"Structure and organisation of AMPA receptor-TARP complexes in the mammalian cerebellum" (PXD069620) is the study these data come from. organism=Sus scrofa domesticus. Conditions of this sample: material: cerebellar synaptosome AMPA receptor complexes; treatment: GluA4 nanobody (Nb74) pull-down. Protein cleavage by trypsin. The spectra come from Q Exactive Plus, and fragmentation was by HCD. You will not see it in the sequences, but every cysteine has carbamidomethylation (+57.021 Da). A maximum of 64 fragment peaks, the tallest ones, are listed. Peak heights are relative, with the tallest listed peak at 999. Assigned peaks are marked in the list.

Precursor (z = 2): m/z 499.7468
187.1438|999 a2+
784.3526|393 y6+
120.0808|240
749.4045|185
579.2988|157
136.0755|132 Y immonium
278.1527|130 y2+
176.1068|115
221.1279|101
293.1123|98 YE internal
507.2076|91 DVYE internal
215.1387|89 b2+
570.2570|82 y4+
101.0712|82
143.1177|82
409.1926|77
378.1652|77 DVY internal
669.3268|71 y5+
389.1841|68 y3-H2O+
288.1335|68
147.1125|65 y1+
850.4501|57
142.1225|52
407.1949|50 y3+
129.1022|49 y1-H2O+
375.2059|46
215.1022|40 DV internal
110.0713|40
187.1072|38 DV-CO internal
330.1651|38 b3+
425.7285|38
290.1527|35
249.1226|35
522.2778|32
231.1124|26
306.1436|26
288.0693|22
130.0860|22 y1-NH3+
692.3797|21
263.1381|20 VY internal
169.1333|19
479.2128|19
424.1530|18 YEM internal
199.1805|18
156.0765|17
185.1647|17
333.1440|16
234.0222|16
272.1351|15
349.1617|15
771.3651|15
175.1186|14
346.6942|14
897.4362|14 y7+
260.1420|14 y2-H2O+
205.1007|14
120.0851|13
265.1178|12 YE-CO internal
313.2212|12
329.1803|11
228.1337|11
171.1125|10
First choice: TIDVYEMK (firm, 99%)
Chemical formula: C44H71N9O15S
Error: +0.0 ppm
Intensity explained: 59%
Measured neutral mass: 997.479 Da